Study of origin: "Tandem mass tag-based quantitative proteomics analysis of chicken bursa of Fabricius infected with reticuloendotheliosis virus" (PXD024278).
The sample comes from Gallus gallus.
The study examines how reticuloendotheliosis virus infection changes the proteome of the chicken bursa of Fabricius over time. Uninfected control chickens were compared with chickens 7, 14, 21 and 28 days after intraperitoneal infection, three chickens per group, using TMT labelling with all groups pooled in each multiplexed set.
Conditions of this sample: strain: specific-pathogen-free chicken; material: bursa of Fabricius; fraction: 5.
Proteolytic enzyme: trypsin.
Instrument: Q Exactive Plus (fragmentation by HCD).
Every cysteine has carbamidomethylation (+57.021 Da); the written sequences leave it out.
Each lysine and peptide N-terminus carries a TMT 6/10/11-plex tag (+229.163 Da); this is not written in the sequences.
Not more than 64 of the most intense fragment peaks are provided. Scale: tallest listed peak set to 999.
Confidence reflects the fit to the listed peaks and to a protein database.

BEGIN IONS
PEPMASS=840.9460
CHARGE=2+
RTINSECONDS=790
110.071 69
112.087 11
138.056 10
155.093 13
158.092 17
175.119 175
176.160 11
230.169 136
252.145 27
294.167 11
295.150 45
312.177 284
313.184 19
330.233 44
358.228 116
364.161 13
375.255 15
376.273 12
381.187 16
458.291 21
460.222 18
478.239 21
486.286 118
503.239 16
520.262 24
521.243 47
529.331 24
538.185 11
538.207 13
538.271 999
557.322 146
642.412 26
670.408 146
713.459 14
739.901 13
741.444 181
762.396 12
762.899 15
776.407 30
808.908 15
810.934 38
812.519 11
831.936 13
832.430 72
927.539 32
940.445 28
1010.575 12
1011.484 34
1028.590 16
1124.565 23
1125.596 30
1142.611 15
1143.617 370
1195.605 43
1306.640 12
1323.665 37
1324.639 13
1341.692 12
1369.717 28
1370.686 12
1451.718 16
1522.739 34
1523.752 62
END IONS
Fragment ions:
- y1, 175.12
- y2, 312.18
- y4, 538.27
- y8, 940.45
- y9, 1011.48
- y10, 1124.57
- y11, 1195.61
- y12, 1323.67
- b1, 358.23
- b2, 486.29
- b3, 557.32
- b4, 670.41
- b5, 741.44
- b7, 927.54
- b8, 1028.59
- b9, 1143.62
- b11, 1369.72
- y1-17, 158.09
- y2-18, 294.17
- y2-17, 295.15
- y4-18, 520.26
- y4-17, 521.24
- y12-17, 1306.64
- b8-18, 1010.58
- a1, 330.23
- a2, 458.29
- a3, 529.33
- a4, 642.41
- prec-18^2, 831.94
- prec-17^2, 832.43
- int QAL, 313.18
- int PEH, 364.16
- immonium H, 110.07
- immonium R-17, 112.09
- tag ion, 230.17
Candidates: {"QQALAVSTDPEHR": 0.99}
Explained intensity: 87% | Bonds covered: 10 of 12 | Source protein: Coatomer subunit beta' (COPB2, A0A8V1A960) | Measured neutral mass: 1679.877 Da | Stretches of unproven order: V6-S7, P10-E11